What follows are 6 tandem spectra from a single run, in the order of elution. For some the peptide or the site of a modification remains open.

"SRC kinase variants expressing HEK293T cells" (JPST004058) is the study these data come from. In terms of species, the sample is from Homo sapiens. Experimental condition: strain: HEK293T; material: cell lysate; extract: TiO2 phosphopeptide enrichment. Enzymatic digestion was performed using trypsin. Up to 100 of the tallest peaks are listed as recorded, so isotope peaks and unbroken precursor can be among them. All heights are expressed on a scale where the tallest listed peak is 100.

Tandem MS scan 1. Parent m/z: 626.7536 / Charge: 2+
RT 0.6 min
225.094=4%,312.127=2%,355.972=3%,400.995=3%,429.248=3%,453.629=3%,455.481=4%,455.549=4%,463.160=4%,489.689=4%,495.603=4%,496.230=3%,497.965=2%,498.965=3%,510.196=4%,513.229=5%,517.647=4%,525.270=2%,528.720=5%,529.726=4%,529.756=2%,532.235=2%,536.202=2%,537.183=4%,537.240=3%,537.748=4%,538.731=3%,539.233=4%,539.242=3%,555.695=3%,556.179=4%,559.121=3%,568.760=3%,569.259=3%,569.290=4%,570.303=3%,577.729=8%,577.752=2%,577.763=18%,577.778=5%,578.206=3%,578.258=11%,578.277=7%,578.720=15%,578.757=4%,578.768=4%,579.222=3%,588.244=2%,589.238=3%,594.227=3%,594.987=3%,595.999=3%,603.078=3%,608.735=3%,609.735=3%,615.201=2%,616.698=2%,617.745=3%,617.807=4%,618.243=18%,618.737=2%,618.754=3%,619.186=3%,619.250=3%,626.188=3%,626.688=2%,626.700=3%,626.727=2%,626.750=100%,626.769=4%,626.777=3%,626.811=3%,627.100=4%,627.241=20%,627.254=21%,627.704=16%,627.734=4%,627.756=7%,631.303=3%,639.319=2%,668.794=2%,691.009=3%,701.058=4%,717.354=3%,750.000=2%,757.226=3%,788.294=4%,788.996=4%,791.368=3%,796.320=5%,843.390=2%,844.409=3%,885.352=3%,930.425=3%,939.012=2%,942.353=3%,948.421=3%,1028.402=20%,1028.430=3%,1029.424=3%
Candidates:
#1 SHSGS[Phospho]SSPSPSR, 0.35
#2 SHSGSSSPS[Phospho]PSR, 0.30
#3 SHSGSSS[Phospho]PSPSR, 0.15
#4 SHSGSSSPSPS[Phospho]R, 0.05
Source protein: Serine/arginine repetitive matrix protein 2 (SRRM2, Q9UQ35)
Explained peaks, assuming the first:
ion	m/z
b(2)	225.094
b(3)	312.127
y(5)-H2O	525.270
p-H3PO4^2	577.763
p-H2O^2	617.745
p-NH3^2	618.243
p^2	626.750
y(7)	717.354
b(9)-H3PO4	796.320
y(9)-H3PO4	843.390
y(10)-H3PO4	930.425
y(10)	1028.402

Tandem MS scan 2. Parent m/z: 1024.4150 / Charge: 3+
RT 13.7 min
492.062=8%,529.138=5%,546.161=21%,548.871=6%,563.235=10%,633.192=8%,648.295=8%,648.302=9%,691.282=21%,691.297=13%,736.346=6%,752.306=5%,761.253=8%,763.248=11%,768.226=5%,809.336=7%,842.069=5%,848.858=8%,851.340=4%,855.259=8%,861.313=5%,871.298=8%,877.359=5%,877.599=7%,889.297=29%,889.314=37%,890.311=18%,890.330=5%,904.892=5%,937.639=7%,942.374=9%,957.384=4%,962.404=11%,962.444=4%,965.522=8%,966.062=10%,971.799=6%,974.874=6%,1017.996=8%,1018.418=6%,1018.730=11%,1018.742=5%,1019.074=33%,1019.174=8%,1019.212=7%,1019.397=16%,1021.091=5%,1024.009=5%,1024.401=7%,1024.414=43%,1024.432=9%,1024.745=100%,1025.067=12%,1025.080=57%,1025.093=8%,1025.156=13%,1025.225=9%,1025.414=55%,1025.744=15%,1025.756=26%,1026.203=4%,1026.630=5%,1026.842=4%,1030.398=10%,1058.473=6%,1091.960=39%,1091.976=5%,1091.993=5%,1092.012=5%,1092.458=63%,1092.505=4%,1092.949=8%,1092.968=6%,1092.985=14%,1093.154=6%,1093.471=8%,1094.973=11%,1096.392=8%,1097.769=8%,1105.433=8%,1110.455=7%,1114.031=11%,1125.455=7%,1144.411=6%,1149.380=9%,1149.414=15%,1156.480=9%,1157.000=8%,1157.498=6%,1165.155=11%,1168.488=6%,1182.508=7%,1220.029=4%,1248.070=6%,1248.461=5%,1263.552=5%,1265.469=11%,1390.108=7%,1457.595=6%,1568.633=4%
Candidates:
#1 QSSY[Phospho]SQQPYNNQGQQQNM[Oxidation]ESSGSQGGR, 0.90
Molecular formula: C117H180N41O53PS; Calculated mass: 3070.2108 Da; Source protein: TATA-binding protein-associated factor 2N (TAF15, Q92804); Order taken from the database: Q1-Y4, P8-Y9, N11-Q14, N17-S20, S21-R27
Explained peaks:
ion	m/z
b(4)-NH3	529.138
b(4)	546.161
y(11)^2	563.235
b(5)	633.192
y(7)	648.302
y(13)^2	691.297
b(6)	761.253
a(7)	861.313
b(7)-H2O	871.298
b(7)	889.314
b(7)+i	890.311
y(17)^2	904.892
p-H2O^3	1018.418
p-NH3^3	1018.730
p^3	1024.414
p^3+i	1024.745
p^3+2i	1025.080
y(20)^2	1091.960
y(11)	1125.455
b(9)	1149.414
y(22)^2	1220.029
y(23)^2	1263.552

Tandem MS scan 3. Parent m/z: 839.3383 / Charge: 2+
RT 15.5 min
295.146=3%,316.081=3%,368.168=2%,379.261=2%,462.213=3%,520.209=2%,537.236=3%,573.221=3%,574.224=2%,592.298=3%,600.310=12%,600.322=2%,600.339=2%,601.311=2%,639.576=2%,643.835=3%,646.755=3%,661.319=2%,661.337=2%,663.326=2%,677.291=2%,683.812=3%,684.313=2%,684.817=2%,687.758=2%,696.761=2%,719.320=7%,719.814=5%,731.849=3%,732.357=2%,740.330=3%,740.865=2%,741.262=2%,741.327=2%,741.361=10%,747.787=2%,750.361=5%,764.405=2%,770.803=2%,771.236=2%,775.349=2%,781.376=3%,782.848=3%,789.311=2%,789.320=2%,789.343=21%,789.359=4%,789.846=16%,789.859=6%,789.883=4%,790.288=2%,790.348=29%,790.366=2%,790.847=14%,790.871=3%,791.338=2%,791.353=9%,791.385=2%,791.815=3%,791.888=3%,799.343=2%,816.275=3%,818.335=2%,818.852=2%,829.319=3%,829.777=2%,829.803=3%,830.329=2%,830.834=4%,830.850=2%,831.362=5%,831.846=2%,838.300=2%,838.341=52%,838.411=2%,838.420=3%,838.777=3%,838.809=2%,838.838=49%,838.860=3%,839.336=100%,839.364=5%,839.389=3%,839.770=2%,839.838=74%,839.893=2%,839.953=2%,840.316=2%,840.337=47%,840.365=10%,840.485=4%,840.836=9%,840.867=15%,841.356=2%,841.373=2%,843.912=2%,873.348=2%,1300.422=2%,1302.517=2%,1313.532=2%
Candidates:
#1 SGS[Phospho]S[Phospho]PGLRDGSGTPSR, 0.60
#2 S[Phospho]GSS[Phospho]PGLRDGSGTPSR, 0.25
Source protein: Serine/arginine repetitive matrix protein 2 (SRRM2, Q9UQ35)
Explained peaks, assuming the first:
ion	m/z
y(12)^2	600.310
y(7)	661.319
y(13)^2	683.812
y(13)^2+i	684.313
y(13)^2+2i	684.817
p-H3PO4^2	790.348
p-H3PO4^2+i	790.847
p-H3PO4^2+2i	791.353
p-NH3^2	830.834
p^2	839.336

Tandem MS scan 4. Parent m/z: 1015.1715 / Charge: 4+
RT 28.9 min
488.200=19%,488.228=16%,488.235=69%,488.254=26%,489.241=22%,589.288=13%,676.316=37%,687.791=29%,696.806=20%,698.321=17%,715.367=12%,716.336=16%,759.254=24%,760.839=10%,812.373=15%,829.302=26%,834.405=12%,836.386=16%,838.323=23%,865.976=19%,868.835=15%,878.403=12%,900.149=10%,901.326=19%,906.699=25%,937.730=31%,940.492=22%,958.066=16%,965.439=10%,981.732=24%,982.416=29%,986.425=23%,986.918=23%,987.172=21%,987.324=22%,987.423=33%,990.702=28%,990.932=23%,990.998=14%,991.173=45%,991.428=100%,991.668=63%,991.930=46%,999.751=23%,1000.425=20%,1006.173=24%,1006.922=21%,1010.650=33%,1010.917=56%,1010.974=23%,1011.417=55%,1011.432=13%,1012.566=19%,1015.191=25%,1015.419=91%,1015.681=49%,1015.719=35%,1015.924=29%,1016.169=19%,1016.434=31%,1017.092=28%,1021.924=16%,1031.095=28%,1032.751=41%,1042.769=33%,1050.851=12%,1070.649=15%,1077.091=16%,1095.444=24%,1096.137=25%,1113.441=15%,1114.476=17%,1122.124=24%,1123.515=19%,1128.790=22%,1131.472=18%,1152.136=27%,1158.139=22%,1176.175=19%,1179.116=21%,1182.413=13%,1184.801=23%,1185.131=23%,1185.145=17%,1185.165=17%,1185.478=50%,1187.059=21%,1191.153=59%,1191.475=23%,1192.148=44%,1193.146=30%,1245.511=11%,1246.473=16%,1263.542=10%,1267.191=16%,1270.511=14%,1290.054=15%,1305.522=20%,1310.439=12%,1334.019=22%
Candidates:
#1 KDDENIPMET[Phospho]EETHLEETTESQQNGEEGTSTPEDK, 0.35
#2 KDDENIPMETEETHLEETTES[Phospho]QQNGEEGTSTPEDK, 0.10
#3 KDDENIPMETEET[Phospho]HLEETTESQQNGEEGTSTPEDK, 0.05
Explained peaks, assuming the first:
ion	m/z
b(4)	488.200
y(4)	488.235
y(4)+i	489.241
y(5)	589.288
y(6)	676.316
y(13)-NH3^2	687.791
b(7)	812.373
p-H2O^4	1010.650
p-NH3^4	1010.917
y(11)-H2O	1131.472
y(12)-H2O	1245.511
y(12)	1263.542
b(22)^2	1334.019

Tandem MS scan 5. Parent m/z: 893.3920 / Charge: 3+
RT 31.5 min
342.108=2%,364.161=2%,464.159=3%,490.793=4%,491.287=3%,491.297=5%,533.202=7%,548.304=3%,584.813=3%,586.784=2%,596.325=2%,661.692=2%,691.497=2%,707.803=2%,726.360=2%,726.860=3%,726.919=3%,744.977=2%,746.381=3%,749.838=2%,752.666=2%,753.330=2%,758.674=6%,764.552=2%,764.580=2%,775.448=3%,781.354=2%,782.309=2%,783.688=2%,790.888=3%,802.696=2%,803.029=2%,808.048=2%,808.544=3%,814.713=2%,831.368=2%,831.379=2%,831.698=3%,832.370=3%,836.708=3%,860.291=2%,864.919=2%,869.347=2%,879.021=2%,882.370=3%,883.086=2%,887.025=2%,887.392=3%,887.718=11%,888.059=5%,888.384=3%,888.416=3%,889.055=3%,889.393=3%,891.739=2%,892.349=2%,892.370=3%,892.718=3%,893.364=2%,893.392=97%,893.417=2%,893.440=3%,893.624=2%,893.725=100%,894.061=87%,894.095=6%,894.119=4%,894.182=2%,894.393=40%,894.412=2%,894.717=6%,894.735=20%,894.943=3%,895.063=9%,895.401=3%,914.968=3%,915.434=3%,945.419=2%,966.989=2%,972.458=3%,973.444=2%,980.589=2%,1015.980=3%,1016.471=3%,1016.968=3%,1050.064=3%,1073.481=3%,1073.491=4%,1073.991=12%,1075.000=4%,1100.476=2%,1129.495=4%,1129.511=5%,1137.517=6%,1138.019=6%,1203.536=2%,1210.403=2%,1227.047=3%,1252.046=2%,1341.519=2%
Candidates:
#1 DASMQDSDTFEIY[Phospho]DPRNPVNKR, 0.90
Molecular formula: C109H169N32O43PS; Calculated mass: 2677.1480 Da; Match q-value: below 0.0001; Source protein: Spliceosome-associated protein CWC27 homolog (CWC27, Q6UX04); Order taken from the database: D1-A2, S3-M4, D8-F10, I12-Y13, P15-R22
Explained peaks:
ion	m/z
y(8)^2	490.793
y(8)^2+i	491.297
b(5)	533.202
y(9)^2	548.304
y(11)^2	726.360
y(11)^2+i	726.860
y(12)^2	790.888
y(20)^3	831.368
y(20)^3+i	831.698
p-H2O^3	887.392
p-NH3^3	887.718
p-NH3^3+i	888.059
p^3	893.392
y(15)^2	972.458
y(8)	980.589
y(16)^2	1015.980
y(17)^2	1073.481
y(18)^2	1137.517
y(18)^2+i	1138.019
b(11)-NH3	1210.403

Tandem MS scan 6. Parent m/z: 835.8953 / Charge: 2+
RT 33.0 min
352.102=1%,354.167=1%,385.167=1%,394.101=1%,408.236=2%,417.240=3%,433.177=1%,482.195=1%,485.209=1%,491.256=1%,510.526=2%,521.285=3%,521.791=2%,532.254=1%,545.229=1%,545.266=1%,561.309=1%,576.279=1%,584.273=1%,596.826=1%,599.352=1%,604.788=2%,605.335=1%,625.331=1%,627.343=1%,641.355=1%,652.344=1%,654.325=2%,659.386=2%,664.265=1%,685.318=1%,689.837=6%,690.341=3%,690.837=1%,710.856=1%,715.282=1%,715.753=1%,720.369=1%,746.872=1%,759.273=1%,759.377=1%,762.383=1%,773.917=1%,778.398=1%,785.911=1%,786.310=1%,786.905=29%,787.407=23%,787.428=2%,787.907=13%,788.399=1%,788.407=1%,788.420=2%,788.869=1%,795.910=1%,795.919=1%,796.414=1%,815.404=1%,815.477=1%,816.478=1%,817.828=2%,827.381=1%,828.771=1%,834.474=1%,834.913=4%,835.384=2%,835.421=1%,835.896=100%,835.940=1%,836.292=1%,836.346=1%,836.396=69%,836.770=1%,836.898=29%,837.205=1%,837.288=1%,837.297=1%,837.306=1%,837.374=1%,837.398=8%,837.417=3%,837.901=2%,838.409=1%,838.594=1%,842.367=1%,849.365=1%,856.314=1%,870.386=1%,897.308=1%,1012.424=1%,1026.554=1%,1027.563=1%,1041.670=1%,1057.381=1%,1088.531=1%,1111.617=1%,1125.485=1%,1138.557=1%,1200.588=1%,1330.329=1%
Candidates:
#1 YEAVS[Phospho]PERLELER, 0.90
Molecular formula: C69H112N19O27P; Calculated mass: 1669.7713 Da; Source protein: Mastermind-like protein 1 (MAML1, Q92585); Order taken from the database: Y1-E2, P6-E7, L11-R13
Explained peaks:
ion	m/z
internal S[Phospho]PE	394.101
y(6)^2	408.236
y(3)	417.240
y(8)^2	521.285
y(8)^2+i	521.791
y(9)^2	604.788
y(10)-H3PO4^2	605.335
internal PERLE	625.331
y(5)-H2O	641.355
y(10)^2	654.325
y(11)^2	689.837
y(11)^2+i	690.341
y(11)^2+2i	690.837
p-H3PO4^2	786.905
p-H3PO4^2+i	787.407
p-H3PO4^2+2i	787.907
p-H3PO4^2+3i	788.407
y(6)	815.477
p-NH3^2	827.381
p^2	835.896
b(7)	856.314
b(8)	1012.424
b(9)	1125.485